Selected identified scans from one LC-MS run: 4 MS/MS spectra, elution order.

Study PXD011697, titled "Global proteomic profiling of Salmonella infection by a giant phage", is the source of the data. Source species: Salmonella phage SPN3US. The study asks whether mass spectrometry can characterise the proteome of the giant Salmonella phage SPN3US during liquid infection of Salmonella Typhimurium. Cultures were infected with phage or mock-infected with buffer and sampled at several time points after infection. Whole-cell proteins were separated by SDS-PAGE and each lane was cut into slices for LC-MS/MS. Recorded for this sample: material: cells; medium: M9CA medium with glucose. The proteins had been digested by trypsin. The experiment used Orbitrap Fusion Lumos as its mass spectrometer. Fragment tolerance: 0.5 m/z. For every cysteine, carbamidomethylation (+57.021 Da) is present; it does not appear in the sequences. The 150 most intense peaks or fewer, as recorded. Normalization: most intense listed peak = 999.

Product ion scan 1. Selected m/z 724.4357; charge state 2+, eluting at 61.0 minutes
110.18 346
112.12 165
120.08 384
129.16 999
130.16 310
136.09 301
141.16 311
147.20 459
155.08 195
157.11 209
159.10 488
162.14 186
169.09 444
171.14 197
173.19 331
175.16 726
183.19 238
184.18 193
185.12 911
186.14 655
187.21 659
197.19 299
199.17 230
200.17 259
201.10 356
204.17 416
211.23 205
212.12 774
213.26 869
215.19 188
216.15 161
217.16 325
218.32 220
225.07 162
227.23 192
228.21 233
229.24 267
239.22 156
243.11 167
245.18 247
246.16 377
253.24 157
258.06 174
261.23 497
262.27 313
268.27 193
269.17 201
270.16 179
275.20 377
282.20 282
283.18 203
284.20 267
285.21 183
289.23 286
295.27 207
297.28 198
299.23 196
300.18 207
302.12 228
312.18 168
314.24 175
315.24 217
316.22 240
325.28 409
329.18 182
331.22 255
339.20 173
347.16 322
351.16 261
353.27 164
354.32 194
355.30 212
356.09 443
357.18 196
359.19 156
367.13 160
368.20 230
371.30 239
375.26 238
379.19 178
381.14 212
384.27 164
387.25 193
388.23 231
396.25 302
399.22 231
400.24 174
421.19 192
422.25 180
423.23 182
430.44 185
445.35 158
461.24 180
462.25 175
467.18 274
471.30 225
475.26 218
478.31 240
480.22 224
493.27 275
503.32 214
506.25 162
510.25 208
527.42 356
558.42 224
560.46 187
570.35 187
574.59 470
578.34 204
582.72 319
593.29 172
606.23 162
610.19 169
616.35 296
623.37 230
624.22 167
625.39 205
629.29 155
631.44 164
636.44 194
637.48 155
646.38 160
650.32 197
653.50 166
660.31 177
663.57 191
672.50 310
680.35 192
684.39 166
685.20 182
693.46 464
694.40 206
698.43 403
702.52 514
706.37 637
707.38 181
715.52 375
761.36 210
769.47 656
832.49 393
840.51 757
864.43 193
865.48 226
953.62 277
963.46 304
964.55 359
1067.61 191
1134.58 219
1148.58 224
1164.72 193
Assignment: VLAPNLAAGNPVLAK
Est. probability: 0.99
Calculated mass: 1446.8558 Da
Cleavages seen: 11 of 14
Peaks accounted for: 129.16 y1-H2O, 147.20 y1, 185.12 a2, 200.17 y2-H2O, 213.26 b2, 284.20 b3, 314.24 y3-NH3, 331.22 y3, 353.27 a4, 430.44 y4, 478.31 b5-NH3, 527.42 y5, 623.37 y6-H2O, 698.43 y7, 715.52 prec-H2O^2, 769.47 y8, 840.51 y9, 953.62 y10, 1067.61 y11, 1164.72 y12

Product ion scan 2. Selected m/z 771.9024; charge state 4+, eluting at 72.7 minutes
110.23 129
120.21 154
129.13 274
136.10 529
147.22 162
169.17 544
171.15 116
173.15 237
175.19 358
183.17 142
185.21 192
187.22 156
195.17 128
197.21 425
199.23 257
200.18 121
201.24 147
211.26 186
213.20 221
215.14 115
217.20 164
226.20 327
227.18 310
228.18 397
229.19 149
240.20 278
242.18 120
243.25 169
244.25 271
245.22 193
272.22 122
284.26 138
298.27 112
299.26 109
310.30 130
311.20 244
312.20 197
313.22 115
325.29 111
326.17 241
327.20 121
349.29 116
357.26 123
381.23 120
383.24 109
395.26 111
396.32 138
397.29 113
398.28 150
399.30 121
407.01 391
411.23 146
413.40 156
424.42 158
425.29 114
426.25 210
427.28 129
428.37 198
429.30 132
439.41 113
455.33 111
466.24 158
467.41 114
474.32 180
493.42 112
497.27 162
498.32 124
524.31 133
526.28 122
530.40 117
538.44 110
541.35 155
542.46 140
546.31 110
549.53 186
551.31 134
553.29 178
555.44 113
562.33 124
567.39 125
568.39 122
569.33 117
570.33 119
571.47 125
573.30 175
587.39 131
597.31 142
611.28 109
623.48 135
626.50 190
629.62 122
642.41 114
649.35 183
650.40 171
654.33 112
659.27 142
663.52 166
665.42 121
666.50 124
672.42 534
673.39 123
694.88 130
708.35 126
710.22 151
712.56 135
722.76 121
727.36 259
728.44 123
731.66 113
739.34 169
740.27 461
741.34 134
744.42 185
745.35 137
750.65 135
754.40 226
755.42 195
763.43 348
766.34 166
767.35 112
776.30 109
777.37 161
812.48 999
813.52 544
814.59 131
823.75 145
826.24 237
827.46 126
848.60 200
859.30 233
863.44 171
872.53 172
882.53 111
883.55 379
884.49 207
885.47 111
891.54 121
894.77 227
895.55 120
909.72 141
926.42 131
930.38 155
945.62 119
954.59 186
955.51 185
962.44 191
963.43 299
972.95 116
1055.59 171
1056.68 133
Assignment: VQESEKPQPVEPEPAAAIETAAPQIAVER
Est. probability: 0.99
Calculated mass: 3083.5775 Da
Cleavages seen: 11 of 28
Peaks accounted for: 175.19 y1, 228.18 b2, 357.26 b3, 407.01 y7^2, 474.32 y4, 573.30 b5, 587.39 y5, 812.48 y7, 813.52 y7 isotope, 883.55 y8, 884.49 y8 isotope, 926.42 b8, 954.59 y9, 1055.59 y10, 1056.68 y10 isotope

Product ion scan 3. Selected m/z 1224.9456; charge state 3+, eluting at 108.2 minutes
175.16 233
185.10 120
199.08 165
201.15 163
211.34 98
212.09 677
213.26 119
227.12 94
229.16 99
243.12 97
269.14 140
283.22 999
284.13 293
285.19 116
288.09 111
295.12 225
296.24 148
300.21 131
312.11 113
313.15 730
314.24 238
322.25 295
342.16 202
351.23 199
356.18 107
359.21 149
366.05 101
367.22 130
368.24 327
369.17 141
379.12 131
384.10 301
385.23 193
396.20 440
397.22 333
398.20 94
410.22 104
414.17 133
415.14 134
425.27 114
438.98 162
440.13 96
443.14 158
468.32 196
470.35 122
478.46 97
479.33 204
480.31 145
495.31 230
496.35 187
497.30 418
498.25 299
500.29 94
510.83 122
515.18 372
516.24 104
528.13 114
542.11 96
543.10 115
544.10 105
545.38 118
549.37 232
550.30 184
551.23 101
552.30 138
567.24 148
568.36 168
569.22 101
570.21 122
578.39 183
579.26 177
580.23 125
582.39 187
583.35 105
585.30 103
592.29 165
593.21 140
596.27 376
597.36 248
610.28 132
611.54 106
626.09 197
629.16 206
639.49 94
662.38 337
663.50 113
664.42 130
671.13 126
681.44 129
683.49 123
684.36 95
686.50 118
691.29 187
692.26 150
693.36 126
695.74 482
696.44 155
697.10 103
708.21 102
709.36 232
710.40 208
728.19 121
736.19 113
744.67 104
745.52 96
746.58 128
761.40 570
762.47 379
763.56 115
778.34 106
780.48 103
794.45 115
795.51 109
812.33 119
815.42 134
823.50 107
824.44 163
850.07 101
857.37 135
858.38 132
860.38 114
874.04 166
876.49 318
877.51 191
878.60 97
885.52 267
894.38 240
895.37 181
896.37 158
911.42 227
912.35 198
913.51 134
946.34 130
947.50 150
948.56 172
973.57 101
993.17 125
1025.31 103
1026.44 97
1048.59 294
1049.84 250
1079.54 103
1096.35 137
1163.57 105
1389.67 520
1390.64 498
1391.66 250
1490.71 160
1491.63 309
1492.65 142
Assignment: AMPNTPSLVNAGM[Oxidation]TSVTPNALVTPEDTADVLNIFR
Est. probability: 0.99
Calculated mass: 3671.8175 Da
Cleavages seen: 16 of 34
Peaks accounted for: 175.16 y1 or a2, 185.10 b2-H2O, 300.21 b3, 322.25 y2, 396.20 b4-H2O, 414.17 b4, 497.30 b5-H2O, 515.18 b5, 516.24 b5 isotope, 549.37 y4, 662.38 y5, 663.50 y5 isotope, 761.40 y6, 812.33 b8, 876.49 y7, 877.51 y7 isotope, 894.38 b9-NH3, 911.42 b9, 947.50 y8, 993.17 y18^2, 1048.59 y9, 1079.54 b11-NH3, 1163.57 y10, 1389.67 y12, 1390.64 y12 isotope, 1490.71 y13

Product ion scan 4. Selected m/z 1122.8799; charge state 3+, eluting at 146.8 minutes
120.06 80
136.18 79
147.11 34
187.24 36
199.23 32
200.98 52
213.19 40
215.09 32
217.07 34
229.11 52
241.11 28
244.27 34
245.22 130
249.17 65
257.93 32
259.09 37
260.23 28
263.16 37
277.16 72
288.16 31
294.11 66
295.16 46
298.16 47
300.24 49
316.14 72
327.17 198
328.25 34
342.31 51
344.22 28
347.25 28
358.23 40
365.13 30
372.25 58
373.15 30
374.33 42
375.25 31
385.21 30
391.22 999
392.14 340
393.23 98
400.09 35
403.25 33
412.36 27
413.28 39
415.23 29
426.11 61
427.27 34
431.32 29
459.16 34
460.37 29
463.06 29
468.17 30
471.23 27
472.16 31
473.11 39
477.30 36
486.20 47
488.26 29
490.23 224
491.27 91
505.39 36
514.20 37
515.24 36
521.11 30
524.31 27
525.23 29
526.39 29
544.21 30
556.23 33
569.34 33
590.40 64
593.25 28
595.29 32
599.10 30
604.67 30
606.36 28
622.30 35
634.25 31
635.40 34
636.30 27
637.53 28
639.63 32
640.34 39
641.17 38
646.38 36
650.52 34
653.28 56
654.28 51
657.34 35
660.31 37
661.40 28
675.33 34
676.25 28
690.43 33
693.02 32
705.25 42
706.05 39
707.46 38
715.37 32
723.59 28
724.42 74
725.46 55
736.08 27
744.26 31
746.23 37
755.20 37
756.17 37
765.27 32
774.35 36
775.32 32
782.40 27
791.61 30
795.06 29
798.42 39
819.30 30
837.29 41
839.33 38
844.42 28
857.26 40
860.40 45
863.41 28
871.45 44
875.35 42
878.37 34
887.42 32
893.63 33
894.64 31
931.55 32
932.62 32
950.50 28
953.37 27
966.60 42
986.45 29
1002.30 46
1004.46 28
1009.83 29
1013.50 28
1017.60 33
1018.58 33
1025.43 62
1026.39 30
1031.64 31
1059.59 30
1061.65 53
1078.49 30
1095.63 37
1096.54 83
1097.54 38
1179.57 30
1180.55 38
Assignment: YLDIDEEFATVLVEEGFSTLEELAYVPM[Oxidation]K
Est. probability: 0.99
Calculated mass: 3365.6153 Da
Cleavages seen: 10 of 28
Peaks accounted for: 120.06 imm(F), 147.11 y1, 249.17 a2, 277.16 b2, 294.11 y2, 327.17 y5^2, 391.22 y3, 490.23 y4, 491.27 y4 isotope, 653.28 y5, 724.42 y6, 878.37 b7, 1025.43 b8, 1026.39 b8 isotope, 1096.54 b9, 1097.54 b9 isotope